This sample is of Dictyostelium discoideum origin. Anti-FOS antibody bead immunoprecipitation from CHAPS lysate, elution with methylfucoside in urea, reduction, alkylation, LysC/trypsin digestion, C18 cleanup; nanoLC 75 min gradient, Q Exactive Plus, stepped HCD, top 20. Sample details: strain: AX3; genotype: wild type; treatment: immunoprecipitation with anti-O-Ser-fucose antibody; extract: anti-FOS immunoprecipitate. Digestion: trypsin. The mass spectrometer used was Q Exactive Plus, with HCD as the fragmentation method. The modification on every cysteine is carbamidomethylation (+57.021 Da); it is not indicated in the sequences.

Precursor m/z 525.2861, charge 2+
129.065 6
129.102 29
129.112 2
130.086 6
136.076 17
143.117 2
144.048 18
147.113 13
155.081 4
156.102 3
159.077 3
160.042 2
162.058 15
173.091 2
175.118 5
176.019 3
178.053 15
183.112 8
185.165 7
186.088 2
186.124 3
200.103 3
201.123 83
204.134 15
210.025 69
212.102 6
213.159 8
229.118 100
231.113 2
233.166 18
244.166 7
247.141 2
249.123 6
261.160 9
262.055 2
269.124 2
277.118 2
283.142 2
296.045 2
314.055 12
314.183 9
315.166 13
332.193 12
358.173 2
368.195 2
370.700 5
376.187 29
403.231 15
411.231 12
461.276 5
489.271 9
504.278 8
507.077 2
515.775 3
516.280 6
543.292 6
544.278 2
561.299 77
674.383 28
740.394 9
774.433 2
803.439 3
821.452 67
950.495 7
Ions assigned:
mz,ion
147.113,y(1)
204.134,y(2)
332.193,y(3)
403.231,y(4)
504.278,y(5)
561.299,y(6)
674.383,y(7)
821.452,y(8)
411.231,y(8)++
950.495,y(9)
229.118,b(2)
376.187,b(3)
489.271,b(4)
129.102,y(1)-H2O
130.086,y(1)-NH3
186.124,y(2)-H2O
314.183,y(3)-H2O
315.166,y(3)-NH3
543.292,y(6)-H2O
544.278,y(6)-NH3
803.439,y(8)-H2O
358.173,b(3)-H2O
201.123,a(2)
461.276,a(4)
516.280,precursor-H2O++
155.081,internal TA-H2O
159.077,internal GT
173.091,internal TA
186.088,internal QG
200.103,internal AQ
233.166,internal FL-CO
249.123,internal EF-CO
261.160,internal FL
277.118,internal EF
ID: VEFLGTAQGK
Chance of being right: 99%
Alternative assignments: -
Modified residues: none
Calculated mass: 1048.5553 Da
Error: +2.2 ppm
Matched intensity: 72%
Backbone bonds with an ion: 9 of 9
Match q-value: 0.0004
Protein: Small ribosomal subunit protein eS28 (rps28, Q54MZ5)
Precursor neutral mass: 1048.558 Da